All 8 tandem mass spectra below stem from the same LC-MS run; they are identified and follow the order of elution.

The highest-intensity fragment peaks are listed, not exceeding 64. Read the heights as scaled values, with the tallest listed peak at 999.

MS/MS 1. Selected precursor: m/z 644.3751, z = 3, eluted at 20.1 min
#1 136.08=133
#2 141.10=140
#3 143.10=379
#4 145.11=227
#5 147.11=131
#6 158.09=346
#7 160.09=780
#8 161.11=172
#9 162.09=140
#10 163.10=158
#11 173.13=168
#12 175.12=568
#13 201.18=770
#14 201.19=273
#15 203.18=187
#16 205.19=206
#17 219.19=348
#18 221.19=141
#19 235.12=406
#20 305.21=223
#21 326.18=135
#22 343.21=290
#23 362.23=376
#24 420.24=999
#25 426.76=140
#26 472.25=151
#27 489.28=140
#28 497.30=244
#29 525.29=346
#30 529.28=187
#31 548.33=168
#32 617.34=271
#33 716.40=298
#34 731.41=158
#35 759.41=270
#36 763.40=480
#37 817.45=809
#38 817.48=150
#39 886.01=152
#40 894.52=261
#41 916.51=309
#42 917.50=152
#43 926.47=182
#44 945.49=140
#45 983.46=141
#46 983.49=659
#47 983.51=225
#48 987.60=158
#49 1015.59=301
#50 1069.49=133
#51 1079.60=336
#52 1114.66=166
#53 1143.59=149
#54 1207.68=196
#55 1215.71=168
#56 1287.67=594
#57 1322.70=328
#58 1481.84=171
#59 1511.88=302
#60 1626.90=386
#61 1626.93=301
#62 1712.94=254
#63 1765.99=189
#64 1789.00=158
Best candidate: (+304.21)-DK(+304.21)YVTVQNTVR [0.99]
Modified residues: an iTRAQ 8-plex tag on the N-terminus and an iTRAQ 8-plex tag on K2 | Calculated mass: 1930.1097 Da | Matched intensity: 30%
Annotated peaks:
#1 136.08=133 Y immonium
#2 141.10=140 ?
#3 143.10=379 ?
#4 145.11=227 ?
#5 147.11=131 ?
#6 158.09=346 y1-NH3
#7 160.09=780 ?
#8 161.11=172 ?
#9 162.09=140 ?
#10 163.10=158 ?
#11 173.13=168 ?
#12 175.12=568 y1
#13 201.18=770 ?
#14 201.19=273 ?
#15 203.18=187 ?
#16 205.19=206 ?
#17 219.19=348 ?
#18 221.19=141 ?
#19 235.12=406 ?
#20 305.21=223 ?
#21 326.18=135 ?
#22 343.21=290 ?
#23 362.23=376 ?
#24 420.24=999 b1
#25 426.76=140 ?
#26 472.25=151 y4-NH3
#27 489.28=140 y4
#28 497.30=244 ?
#29 525.29=346 ?
#30 529.28=187 ?
#31 548.33=168 ?
#32 617.34=271 y5
#33 716.40=298 y6
#34 731.41=158 ?
#35 759.41=270 ?
#36 763.40=480 ?
#37 817.45=809 y7
#38 817.48=150 ?
#39 886.01=152 ?
#40 894.52=261 ?
#41 916.51=309 y8
#42 917.50=152 ?
#43 926.47=182 ?
#44 945.49=140 ?
#45 983.46=141 ?
#46 983.49=659 ?
#47 983.51=225 ?
#48 987.60=158 a3
#49 1015.59=301 b3
#50 1069.49=133 ?
#51 1079.60=336 y9
#52 1114.66=166 b4
#53 1143.59=149 ?
#54 1207.68=196 ?
#55 1215.71=168 b5
#56 1287.67=594 ?
#57 1322.70=328 ?
#58 1481.84=171 ?
#59 1511.88=302 y10
#60 1626.90=386 ?
#61 1626.93=301 ?
#62 1712.94=254 ?
#63 1765.99=189 ?
#64 1789.00=158 ?

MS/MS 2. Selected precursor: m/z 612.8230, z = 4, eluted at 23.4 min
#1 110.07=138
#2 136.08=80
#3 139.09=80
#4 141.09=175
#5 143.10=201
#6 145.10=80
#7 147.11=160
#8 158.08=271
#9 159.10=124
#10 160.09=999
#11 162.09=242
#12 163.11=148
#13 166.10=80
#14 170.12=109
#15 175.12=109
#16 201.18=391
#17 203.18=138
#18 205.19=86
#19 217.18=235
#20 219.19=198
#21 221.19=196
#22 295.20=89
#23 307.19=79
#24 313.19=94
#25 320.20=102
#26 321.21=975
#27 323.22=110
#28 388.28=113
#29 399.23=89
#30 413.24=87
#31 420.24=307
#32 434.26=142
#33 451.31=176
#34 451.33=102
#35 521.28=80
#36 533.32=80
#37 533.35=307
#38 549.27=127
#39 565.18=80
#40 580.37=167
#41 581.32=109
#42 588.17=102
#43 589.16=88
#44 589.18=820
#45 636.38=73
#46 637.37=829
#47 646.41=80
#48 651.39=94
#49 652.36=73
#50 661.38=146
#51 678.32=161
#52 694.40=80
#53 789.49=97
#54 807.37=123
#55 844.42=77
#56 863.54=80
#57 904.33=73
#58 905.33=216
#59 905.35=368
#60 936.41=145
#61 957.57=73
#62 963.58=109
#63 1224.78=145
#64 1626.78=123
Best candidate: (+304.21)-DEEEEEEK(+304.21)LEEK(+304.21) [0.90]
Modified residues: an iTRAQ 8-plex tag on the N-terminus, an iTRAQ 8-plex tag on K8 and an iTRAQ 8-plex tag on K12 | Calculated mass: 2447.2683 Da | Matched intensity: 12%
Annotated peaks:
#1 110.07=138 ?
#2 136.08=80 ?
#3 139.09=80 ?
#4 141.09=175 ?
#5 143.10=201 ?
#6 145.10=80 ?
#7 147.11=160 ?
#8 158.08=271 ?
#9 159.10=124 ?
#10 160.09=999 ?
#11 162.09=242 ?
#12 163.11=148 ?
#13 166.10=80 ?
#14 170.12=109 ?
#15 175.12=109 ?
#16 201.18=391 ?
#17 203.18=138 ?
#18 205.19=86 ?
#19 217.18=235 ?
#20 219.19=198 ?
#21 221.19=196 ?
#22 295.20=89 ?
#23 307.19=79 ?
#24 313.19=94 ?
#25 320.20=102 ?
#26 321.21=975 ?
#27 323.22=110 ?
#28 388.28=113 ?
#29 399.23=89 ?
#30 413.24=87 ?
#31 420.24=307 b1
#32 434.26=142 ?
#33 451.31=176 y1
#34 451.33=102 ?
#35 521.28=80 a2
#36 533.32=80 ?
#37 533.35=307 ?
#38 549.27=127 b2
#39 565.18=80 ?
#40 580.37=167 y2
#41 581.32=109 ?
#42 588.17=102 ?
#43 589.16=88 ?
#44 589.18=820 ?
#45 636.38=73 ?
#46 637.37=829 ?
#47 646.41=80 ?
#48 651.39=94 ?
#49 652.36=73 ?
#50 661.38=146 ?
#51 678.32=161 b3
#52 694.40=80 ?
#53 789.49=97 ?
#54 807.37=123 b4
#55 844.42=77 ?
#56 863.54=80 ?
#57 904.33=73 ?
#58 905.33=216 ?
#59 905.35=368 ?
#60 936.41=145 b5
#61 957.57=73 ?
#62 963.58=109 ?
#63 1224.78=145 ?
#64 1626.78=123 b8

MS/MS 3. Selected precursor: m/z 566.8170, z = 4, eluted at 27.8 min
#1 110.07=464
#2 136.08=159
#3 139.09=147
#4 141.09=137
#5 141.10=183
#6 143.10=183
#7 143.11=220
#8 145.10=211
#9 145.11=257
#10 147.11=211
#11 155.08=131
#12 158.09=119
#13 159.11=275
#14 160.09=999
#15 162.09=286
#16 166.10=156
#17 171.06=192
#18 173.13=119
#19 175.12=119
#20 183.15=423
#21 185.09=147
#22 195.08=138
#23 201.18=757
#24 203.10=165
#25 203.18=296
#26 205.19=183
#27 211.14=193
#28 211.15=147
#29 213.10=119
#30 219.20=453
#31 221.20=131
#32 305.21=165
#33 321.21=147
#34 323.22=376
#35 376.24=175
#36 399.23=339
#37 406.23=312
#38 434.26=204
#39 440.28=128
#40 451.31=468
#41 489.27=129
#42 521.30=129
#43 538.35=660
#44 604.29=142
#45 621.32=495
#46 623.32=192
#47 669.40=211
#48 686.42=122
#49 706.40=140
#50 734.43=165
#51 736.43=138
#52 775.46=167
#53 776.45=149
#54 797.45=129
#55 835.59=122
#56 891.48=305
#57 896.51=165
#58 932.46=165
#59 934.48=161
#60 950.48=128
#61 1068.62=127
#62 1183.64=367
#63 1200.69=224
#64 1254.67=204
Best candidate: (+304.21)-GLGHQVATDALVAM(+15.99)EK(+304.21) [0.90]
Modified residues: an iTRAQ 8-plex tag on the N-terminus, oxidation on M14 and an iTRAQ 8-plex tag on K16 | Calculated mass: 2263.2456 Da | Matched intensity: 18%
Annotated peaks:
#1 110.07=464 H immonium
#2 136.08=159 ?
#3 139.09=147 ?
#4 141.09=137 ?
#5 141.10=183 ?
#6 143.10=183 ?
#7 143.11=220 ?
#8 145.10=211 ?
#9 145.11=257 ?
#10 147.11=211 ?
#11 155.08=131 ?
#12 158.09=119 ?
#13 159.11=275 ?
#14 160.09=999 ?
#15 162.09=286 ?
#16 166.10=156 ?
#17 171.06=192 ?
#18 173.13=119 ?
#19 175.12=119 ?
#20 183.15=423 ?
#21 185.09=147 ?
#22 195.08=138 ?
#23 201.18=757 ?
#24 203.10=165 ?
#25 203.18=296 ?
#26 205.19=183 ?
#27 211.14=193 ?
#28 211.15=147 ?
#29 213.10=119 ?
#30 219.20=453 ?
#31 221.20=131 ?
#32 305.21=165 ?
#33 321.21=147 ?
#34 323.22=376 ?
#35 376.24=175 ?
#36 399.23=339 b5++
#37 406.23=312 ?
#38 434.26=204 ?
#39 440.28=128 ?
#40 451.31=468 y1
#41 489.27=129 ?
#42 521.30=129 ?
#43 538.35=660 ?
#44 604.29=142 ?
#45 621.32=495 ?
#46 623.32=192 ?
#47 669.40=211 b4
#48 686.42=122 ?
#49 706.40=140 ?
#50 734.43=165 y4-CH4SO
#51 736.43=138 ?
#52 775.46=167 ?
#53 776.45=149 ?
#54 797.45=129 b5
#55 835.59=122 ?
#56 891.48=305 ?
#57 896.51=165 b6
#58 932.46=165 ?
#59 934.48=161 ?
#60 950.48=128 ?
#61 1068.62=127 b8
#62 1183.64=367 b9
#63 1200.69=224 ?
#64 1254.67=204 b10

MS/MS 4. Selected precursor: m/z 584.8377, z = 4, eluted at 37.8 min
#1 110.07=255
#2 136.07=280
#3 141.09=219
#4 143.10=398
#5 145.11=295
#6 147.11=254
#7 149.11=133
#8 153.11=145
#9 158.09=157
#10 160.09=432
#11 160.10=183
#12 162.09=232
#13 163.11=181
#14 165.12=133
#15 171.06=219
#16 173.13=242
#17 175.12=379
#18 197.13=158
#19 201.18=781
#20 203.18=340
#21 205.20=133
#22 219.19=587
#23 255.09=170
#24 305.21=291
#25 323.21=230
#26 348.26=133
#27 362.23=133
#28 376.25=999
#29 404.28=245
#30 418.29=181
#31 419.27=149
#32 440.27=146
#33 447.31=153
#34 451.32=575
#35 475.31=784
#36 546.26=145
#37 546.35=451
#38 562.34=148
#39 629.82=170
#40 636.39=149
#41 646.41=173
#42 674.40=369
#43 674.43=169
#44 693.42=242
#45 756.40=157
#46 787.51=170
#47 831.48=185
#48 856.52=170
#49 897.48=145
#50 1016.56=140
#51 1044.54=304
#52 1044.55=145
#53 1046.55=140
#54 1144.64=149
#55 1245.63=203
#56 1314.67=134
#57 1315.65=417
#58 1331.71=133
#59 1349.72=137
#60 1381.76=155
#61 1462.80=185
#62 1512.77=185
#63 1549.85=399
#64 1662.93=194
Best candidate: (+304.21)-AVAQLSLELEK(+304.21)EQNR [0.99]
Modified residues: an iTRAQ 8-plex tag on the N-terminus and an iTRAQ 8-plex tag on K11 | Calculated mass: 2335.3321 Da | Matched intensity: 32%
Annotated peaks:
#1 110.07=255 ?
#2 136.07=280 ?
#3 141.09=219 ?
#4 143.10=398 ?
#5 145.11=295 ?
#6 147.11=254 ?
#7 149.11=133 ?
#8 153.11=145 ?
#9 158.09=157 y1-NH3
#10 160.09=432 ?
#11 160.10=183 ?
#12 162.09=232 ?
#13 163.11=181 ?
#14 165.12=133 ?
#15 171.06=219 ?
#16 173.13=242 ?
#17 175.12=379 y1
#18 197.13=158 ?
#19 201.18=781 ?
#20 203.18=340 ?
#21 205.20=133 ?
#22 219.19=587 ?
#23 255.09=170 ?
#24 305.21=291 ?
#25 323.21=230 ?
#26 348.26=133 a1
#27 362.23=133 ?
#28 376.25=999 b1
#29 404.28=245 ?
#30 418.29=181 ?
#31 419.27=149 ?
#32 440.27=146 ?
#33 447.31=153 a2
#34 451.32=575 ?
#35 475.31=784 b2
#36 546.26=145 y4
#37 546.35=451 b3
#38 562.34=148 ?
#39 629.82=170 ?
#40 636.39=149 ?
#41 646.41=173 a4
#42 674.40=369 b4
#43 674.43=169 ?
#44 693.42=242 ?
#45 756.40=157 ?
#46 787.51=170 b5
#47 831.48=185 ?
#48 856.52=170 b6-H2O
#49 897.48=145 ?
#50 1016.56=140 ?
#51 1044.54=304 ?
#52 1044.55=145 ?
#53 1046.55=140 ?
#54 1144.64=149 ?
#55 1245.63=203 ?
#56 1314.67=134 ?
#57 1315.65=417 ?
#58 1331.71=133 y8-H2O
#59 1349.72=137 y8
#60 1381.76=155 ?
#61 1462.80=185 y9
#62 1512.77=185 ?
#63 1549.85=399 y10
#64 1662.93=194 y11

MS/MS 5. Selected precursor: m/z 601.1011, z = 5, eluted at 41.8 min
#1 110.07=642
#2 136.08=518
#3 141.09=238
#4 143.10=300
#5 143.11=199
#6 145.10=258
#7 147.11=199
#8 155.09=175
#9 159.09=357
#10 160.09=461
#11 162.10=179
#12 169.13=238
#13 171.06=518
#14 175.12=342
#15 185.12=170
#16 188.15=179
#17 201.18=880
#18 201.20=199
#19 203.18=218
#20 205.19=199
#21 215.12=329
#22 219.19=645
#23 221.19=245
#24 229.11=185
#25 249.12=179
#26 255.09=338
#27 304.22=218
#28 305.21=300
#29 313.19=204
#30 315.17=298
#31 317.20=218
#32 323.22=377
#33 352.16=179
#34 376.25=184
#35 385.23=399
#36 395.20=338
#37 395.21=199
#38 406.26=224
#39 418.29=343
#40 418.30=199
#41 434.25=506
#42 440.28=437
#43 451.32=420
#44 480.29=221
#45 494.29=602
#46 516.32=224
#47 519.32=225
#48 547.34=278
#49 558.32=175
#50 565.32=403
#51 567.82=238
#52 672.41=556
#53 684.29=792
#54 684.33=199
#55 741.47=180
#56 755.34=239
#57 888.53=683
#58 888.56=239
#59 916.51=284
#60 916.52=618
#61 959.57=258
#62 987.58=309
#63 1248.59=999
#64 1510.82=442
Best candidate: (+304.21)-RGGPPFAFVEFEDPRDAEDAVYGR [0.90]
Modified residues: an iTRAQ 8-plex tag on the N-terminus | Calculated mass: 3000.4673 Da | Matched intensity: 35%
Annotated peaks:
#1 110.07=642 ?
#2 136.08=518 Y immonium
#3 141.09=238 ?
#4 143.10=300 ?
#5 143.11=199 ?
#6 145.10=258 ?
#7 147.11=199 ?
#8 155.09=175 ?
#9 159.09=357 ?
#10 160.09=461 ?
#11 162.10=179 ?
#12 169.13=238 ?
#13 171.06=518 ?
#14 175.12=342 y1
#15 185.12=170 ?
#16 188.15=179 ?
#17 201.18=880 ?
#18 201.20=199 ?
#19 203.18=218 ?
#20 205.19=199 ?
#21 215.12=329 y2-NH3
#22 219.19=645 ?
#23 221.19=245 ?
#24 229.11=185 ?
#25 249.12=179 ?
#26 255.09=338 ?
#27 304.22=218 ?
#28 305.21=300 ?
#29 313.19=204 ?
#30 315.17=298 ?
#31 317.20=218 ?
#32 323.22=377 ?
#33 352.16=179 ?
#34 376.25=184 ?
#35 385.23=399 b5++
#36 395.20=338 y3
#37 395.21=199 ?
#38 406.26=224 ?
#39 418.29=343 ?
#40 418.30=199 ?
#41 434.25=506 ?
#42 440.28=437 ?
#43 451.32=420 ?
#44 480.29=221 ?
#45 494.29=602 b7++
#46 516.32=224 ?
#47 519.32=225 ?
#48 547.34=278 ?
#49 558.32=175 b3-NH3
#50 565.32=403 y5
#51 567.82=238 b8++
#52 672.41=556 b4
#53 684.29=792 internal PRDAED
#54 684.33=199 ?
#55 741.47=180 ?
#56 755.34=239 ?
#57 888.53=683 a6
#58 888.56=239 ?
#59 916.51=284 ?
#60 916.52=618 b6
#61 959.57=258 a7
#62 987.58=309 b7
#63 1248.59=999 y11
#64 1510.82=442 ?

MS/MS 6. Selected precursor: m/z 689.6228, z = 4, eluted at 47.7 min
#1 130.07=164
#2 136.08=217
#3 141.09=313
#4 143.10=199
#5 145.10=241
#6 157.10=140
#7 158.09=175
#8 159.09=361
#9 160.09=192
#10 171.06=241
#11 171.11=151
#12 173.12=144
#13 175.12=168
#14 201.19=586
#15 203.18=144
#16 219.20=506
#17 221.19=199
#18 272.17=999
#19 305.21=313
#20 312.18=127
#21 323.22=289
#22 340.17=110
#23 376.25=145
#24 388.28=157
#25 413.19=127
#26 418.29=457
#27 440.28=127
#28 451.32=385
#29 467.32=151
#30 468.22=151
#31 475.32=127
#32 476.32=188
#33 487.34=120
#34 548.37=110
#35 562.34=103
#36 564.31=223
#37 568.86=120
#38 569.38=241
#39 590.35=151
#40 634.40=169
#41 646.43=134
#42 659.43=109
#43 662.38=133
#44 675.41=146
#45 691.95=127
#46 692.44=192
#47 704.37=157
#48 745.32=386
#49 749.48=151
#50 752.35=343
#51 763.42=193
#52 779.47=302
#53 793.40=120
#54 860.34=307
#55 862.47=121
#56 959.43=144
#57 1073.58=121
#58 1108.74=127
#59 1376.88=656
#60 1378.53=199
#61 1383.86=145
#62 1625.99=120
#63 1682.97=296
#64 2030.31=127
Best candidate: (+304.21)-K(+304.21)LTWFVNEGLVDGWDDPR [0.90]
Modified residues: an iTRAQ 8-plex tag on the N-terminus and an iTRAQ 8-plex tag on K1 | Calculated mass: 2754.4591 Da | Matched intensity: 22%
Annotated peaks:
#1 130.07=164 ?
#2 136.08=217 ?
#3 141.09=313 ?
#4 143.10=199 ?
#5 145.10=241 ?
#6 157.10=140 ?
#7 158.09=175 ?
#8 159.09=361 W immonium
#9 160.09=192 ?
#10 171.06=241 ?
#11 171.11=151 ?
#12 173.12=144 ?
#13 175.12=168 ?
#14 201.19=586 ?
#15 203.18=144 ?
#16 219.20=506 ?
#17 221.19=199 ?
#18 272.17=999 y2
#19 305.21=313 ?
#20 312.18=127 ?
#21 323.22=289 ?
#22 340.17=110 ?
#23 376.25=145 ?
#24 388.28=157 ?
#25 413.19=127 ?
#26 418.29=457 ?
#27 440.28=127 ?
#28 451.32=385 ?
#29 467.32=151 b3-H2O++
#30 468.22=151 ?
#31 475.32=127 ?
#32 476.32=188 b3++
#33 487.34=120 ?
#34 548.37=110 ?
#35 562.34=103 ?
#36 564.31=223 ?
#37 568.86=120 ?
#38 569.38=241 b4++
#39 590.35=151 ?
#40 634.40=169 ?
#41 646.43=134 ?
#42 659.43=109 ?
#43 662.38=133 ?
#44 675.41=146 ?
#45 691.95=127 ?
#46 692.44=192 b6++
#47 704.37=157 ?
#48 745.32=386 y6
#49 749.48=151 ?
#50 752.35=343 ?
#51 763.42=193 ?
#52 779.47=302 ?
#53 793.40=120 ?
#54 860.34=307 y7
#55 862.47=121 ?
#56 959.43=144 y8
#57 1073.58=121 ?
#58 1108.74=127 ?
#59 1376.88=656 ?
#60 1378.53=199 ?
#61 1383.86=145 b6
#62 1625.99=120 ?
#63 1682.97=296 ?
#64 2030.31=127 ?

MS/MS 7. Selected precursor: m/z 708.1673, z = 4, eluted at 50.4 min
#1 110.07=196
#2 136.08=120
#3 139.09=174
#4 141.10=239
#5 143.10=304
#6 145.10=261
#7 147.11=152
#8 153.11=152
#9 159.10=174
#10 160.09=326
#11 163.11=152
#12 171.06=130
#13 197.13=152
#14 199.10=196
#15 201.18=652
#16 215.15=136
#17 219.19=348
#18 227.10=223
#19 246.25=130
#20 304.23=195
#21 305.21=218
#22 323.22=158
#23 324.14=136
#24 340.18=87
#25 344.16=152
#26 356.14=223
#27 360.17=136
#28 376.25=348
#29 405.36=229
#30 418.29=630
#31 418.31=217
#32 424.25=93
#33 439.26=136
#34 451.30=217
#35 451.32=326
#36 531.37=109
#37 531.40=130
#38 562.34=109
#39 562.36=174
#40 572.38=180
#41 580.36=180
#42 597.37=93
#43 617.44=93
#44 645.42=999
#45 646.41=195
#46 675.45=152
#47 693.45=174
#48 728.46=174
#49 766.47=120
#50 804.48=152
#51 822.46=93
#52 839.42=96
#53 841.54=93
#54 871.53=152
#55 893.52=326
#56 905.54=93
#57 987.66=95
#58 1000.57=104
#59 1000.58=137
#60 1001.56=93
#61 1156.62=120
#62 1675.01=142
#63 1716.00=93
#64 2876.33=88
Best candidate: (+304.21)-ILNPEEIEK(+304.21)YVAEIEK(+304.21) [0.99]
Modified residues: an iTRAQ 8-plex tag on the N-terminus, an iTRAQ 8-plex tag on K9 and an iTRAQ 8-plex tag on K16 | Calculated mass: 2828.6303 Da | Matched intensity: 33%
Annotated peaks:
#1 110.07=196 ?
#2 136.08=120 Y immonium
#3 139.09=174 ?
#4 141.10=239 ?
#5 143.10=304 ?
#6 145.10=261 ?
#7 147.11=152 ?
#8 153.11=152 ?
#9 159.10=174 ?
#10 160.09=326 ?
#11 163.11=152 ?
#12 171.06=130 ?
#13 197.13=152 ?
#14 199.10=196 ?
#15 201.18=652 ?
#16 215.15=136 ?
#17 219.19=348 ?
#18 227.10=223 ?
#19 246.25=130 ?
#20 304.23=195 ?
#21 305.21=218 intact tag
#22 323.22=158 ?
#23 324.14=136 ?
#24 340.18=87 ?
#25 344.16=152 ?
#26 356.14=223 internal PEE
#27 360.17=136 ?
#28 376.25=348 ?
#29 405.36=229 ?
#30 418.29=630 b1
#31 418.31=217 ?
#32 424.25=93 ?
#33 439.26=136 ?
#34 451.30=217 ?
#35 451.32=326 y1
#36 531.37=109 ?
#37 531.40=130 ?
#38 562.34=109 y2-H2O
#39 562.36=174 ?
#40 572.38=180 ?
#41 580.36=180 y2
#42 597.37=93 ?
#43 617.44=93 a3
#44 645.42=999 b3
#45 646.41=195 ?
#46 675.45=152 y3-H2O
#47 693.45=174 y3
#48 728.46=174 ?
#49 766.47=120 ?
#50 804.48=152 y4-H2O
#51 822.46=93 ?
#52 839.42=96 ?
#53 841.54=93 ?
#54 871.53=152 b5
#55 893.52=326 y5
#56 905.54=93 ?
#57 987.66=95 ?
#58 1000.57=104 b6
#59 1000.58=137 ?
#60 1001.56=93 ?
#61 1156.62=120 ?
#62 1675.01=142 b9
#63 1716.00=93 ?
#64 2876.33=88 ?

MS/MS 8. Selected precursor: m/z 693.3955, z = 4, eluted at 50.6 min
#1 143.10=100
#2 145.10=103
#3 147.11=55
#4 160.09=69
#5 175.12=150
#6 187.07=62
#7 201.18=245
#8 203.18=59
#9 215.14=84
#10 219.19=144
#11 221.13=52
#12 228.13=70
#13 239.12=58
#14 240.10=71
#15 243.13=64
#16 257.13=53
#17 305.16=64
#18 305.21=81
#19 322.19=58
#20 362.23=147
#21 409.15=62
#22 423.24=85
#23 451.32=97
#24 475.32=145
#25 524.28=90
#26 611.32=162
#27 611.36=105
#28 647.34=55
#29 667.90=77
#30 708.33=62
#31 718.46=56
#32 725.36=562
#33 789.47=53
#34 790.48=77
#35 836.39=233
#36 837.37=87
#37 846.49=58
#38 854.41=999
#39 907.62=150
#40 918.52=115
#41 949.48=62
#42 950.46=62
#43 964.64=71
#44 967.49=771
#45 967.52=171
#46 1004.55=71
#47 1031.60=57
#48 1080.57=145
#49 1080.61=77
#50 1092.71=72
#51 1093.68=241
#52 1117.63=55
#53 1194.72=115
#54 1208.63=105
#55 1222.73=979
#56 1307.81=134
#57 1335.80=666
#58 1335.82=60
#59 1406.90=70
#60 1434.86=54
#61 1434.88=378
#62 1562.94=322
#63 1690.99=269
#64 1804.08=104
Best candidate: (+304.21)-GIK(+304.21)GEEIVQQLIENSTTFR [0.99]
Modified residues: an iTRAQ 8-plex tag on the N-terminus and an iTRAQ 8-plex tag on K3 | Calculated mass: 2769.5486 Da | Matched intensity: 74%
Annotated peaks:
#1 143.10=100 ?
#2 145.10=103 ?
#3 147.11=55 ?
#4 160.09=69 ?
#5 175.12=150 y1
#6 187.07=62 internal GE
#7 201.18=245 ?
#8 203.18=59 ?
#9 215.14=84 ?
#10 219.19=144 ?
#11 221.13=52 ?
#12 228.13=70 internal VQ
#13 239.12=58 ?
#14 240.10=71 ?
#15 243.13=64 ?
#16 257.13=53 internal QQ
#17 305.16=64 y2-NH3
#18 305.21=81 ?
#19 322.19=58 y2
#20 362.23=147 b1
#21 409.15=62 ?
#22 423.24=85 y3
#23 451.32=97 ?
#24 475.32=145 b2
#25 524.28=90 y4
#26 611.32=162 y5
#27 611.36=105 ?
#28 647.34=55 ?
#29 667.90=77 ?
#30 708.33=62 y6-NH3
#31 718.46=56 ?
#32 725.36=562 y6
#33 789.47=53 ?
#34 790.48=77 ?
#35 836.39=233 y7-H2O
#36 837.37=87 y7-NH3
#37 846.49=58 ?
#38 854.41=999 y7
#39 907.62=150 b3
#40 918.52=115 ?
#41 949.48=62 y8-H2O
#42 950.46=62 y8-NH3
#43 964.64=71 b4
#44 967.49=771 y8
#45 967.52=171 ?
#46 1004.55=71 ?
#47 1031.60=57 ?
#48 1080.57=145 y9
#49 1080.61=77 ?
#50 1092.71=72 ?
#51 1093.68=241 b5
#52 1117.63=55 ?
#53 1194.72=115 a6
#54 1208.63=105 y10
#55 1222.73=979 b6
#56 1307.81=134 a7
#57 1335.80=666 b7
#58 1335.82=60 ?
#59 1406.90=70 ?
#60 1434.86=54 ?
#61 1434.88=378 b8
#62 1562.94=322 b9
#63 1690.99=269 b10
#64 1804.08=104 b11

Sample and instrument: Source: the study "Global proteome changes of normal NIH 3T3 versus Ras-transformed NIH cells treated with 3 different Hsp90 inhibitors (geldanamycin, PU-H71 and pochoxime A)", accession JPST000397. The origin of the sample is Mus musculus. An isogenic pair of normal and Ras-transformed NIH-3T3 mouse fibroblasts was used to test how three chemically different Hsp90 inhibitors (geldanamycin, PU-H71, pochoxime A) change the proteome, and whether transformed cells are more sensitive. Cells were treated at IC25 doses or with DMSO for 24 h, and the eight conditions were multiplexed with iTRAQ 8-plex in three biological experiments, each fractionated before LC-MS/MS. Experimental condition: material: cultured fibroblast cells; time: 24 h treatment; medium: DMEM with 10% fetal bovine serum; mixed in run: normal NIH-3T3 and Ras-transformed NIH-3T3 cells treated with vehicle (DMSO), geldanamycin, PU-H71 or pochoxime A. Enzymatic digestion was performed using trypsin. The data come from TripleTOF 5600.